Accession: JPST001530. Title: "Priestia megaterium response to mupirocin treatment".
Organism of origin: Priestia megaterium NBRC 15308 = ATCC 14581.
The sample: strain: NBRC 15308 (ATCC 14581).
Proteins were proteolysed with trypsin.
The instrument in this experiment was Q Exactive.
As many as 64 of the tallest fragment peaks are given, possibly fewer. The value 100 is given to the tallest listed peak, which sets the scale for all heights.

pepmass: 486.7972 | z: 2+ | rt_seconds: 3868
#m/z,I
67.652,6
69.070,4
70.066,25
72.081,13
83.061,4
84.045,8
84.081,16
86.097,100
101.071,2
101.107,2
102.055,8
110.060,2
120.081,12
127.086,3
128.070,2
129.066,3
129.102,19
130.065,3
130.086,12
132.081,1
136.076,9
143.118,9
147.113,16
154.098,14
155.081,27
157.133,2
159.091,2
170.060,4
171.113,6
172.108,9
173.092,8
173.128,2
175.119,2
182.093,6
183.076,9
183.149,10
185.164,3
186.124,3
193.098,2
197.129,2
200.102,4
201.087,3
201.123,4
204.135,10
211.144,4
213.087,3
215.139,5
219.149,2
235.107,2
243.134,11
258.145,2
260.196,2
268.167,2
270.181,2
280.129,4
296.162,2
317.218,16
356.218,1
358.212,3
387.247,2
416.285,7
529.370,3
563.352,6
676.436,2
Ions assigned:
- Imm-P, 70.066
- Imm-V, 72.081
- Imm-Q-NH3, 84.045
- Imm-K-NH3, 84.081
- Imm-L/I, 86.097
- a1, 101.071
- Imm-K, 101.107
- Imm-F, 120.081
- y1-H2O, 129.102
- y1-NH3, 130.086
- internal-LG-CO, 143.118
- y1, 147.113
- internal-LG, 171.113
- a2, 172.108
- b2-H2O, 182.093
- b2-NH3, 183.076
- internal-PL-CO, 183.149
- y2-H2O, 186.124
- b2, 200.102
- y2, 204.135
- internal-PL, 211.144
- internal-VLG, 270.181
- b3-NH3, 280.129
- y3, 317.218
- internal-PLF, 358.212
- y7++, 387.247
- y4, 416.285
- y5, 563.352
- y6, 676.436
Proposed sequence: QAPLFVLGK
Posterior probability: 99%
Close rivals: n/a
Modifications: none | Molecular formula: C47H77N11O11 | Calculated mass: 971.5804 Da | Error: -0.6 ppm | Intensity explained: 69% | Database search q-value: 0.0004 | From protein: Dihydrofolate synthase/folylpolyglutamate synthase (folC, A0A0B6AN96) | Residues: 218-226 | Protein's organism: Priestia megaterium | Precursor neutral mass: 971.580 Da